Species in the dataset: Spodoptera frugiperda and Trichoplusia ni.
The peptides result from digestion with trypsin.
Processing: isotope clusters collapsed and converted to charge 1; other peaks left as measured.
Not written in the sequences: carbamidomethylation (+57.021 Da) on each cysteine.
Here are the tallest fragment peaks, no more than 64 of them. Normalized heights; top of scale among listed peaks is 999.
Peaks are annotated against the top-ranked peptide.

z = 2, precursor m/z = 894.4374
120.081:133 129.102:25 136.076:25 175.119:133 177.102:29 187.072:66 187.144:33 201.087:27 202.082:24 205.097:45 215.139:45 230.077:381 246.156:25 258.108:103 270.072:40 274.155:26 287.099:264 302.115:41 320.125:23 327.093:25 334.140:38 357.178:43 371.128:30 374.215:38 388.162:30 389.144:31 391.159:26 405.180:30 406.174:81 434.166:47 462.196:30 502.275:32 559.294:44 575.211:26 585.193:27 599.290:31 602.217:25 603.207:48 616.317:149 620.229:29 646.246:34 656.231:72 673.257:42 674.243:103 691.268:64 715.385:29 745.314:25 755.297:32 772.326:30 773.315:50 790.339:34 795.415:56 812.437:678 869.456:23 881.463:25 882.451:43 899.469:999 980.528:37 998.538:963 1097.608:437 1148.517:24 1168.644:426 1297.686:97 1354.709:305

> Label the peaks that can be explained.
120.081 (imm F) | 175.119 (y1) | 177.102 (internal-GF-28) | 187.072 (internal-GE) | 201.087 (internal-EA) | 202.082 (a2) | 205.097 (internal-GF) | 230.077 (b2) | 246.156 (y2) | 258.108 (internal-GEA) | 270.072 (b3-17) | 287.099 (b3) | 320.125 (internal-DGF) | 334.140 (internal-FGE) | 357.178 (internal-GEAV) | 374.215 (y4) | 391.159 (internal-GFGE) | 405.180 (internal-FGEA) | 406.174 (a4) | 434.166 (b4) | 502.275 (y6) | 559.294 (y7) | 599.290 (y8-17) | 602.217 (b6-18) | 603.207 (b6-17) | 616.317 (y8) | 620.229 (b6) | 673.257 (b7-18) | 674.243 (b7-17) | 691.268 (b7) | 715.385 (y9) | 772.326 (b8-18) | 773.315 (b8-17) | 790.339 (b8) | 795.415 (y10-17) | 812.437 (y10) | 881.463 (y11-18) | 882.451 (y11-17) | 899.469 (y11) | 980.528 (y12-18) | 998.538 (y12) | 1097.608 (y13) | 1168.644 (y14) | 1297.686 (y15) | 1354.709 (y16)

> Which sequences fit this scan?
1) NDGFGEAVVSPVGGGAGAAR: near certain

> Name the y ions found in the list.
y1, y2, y4, y6, y7, y8, y9, y10, y11, y12, y13, y14, y15 and y16.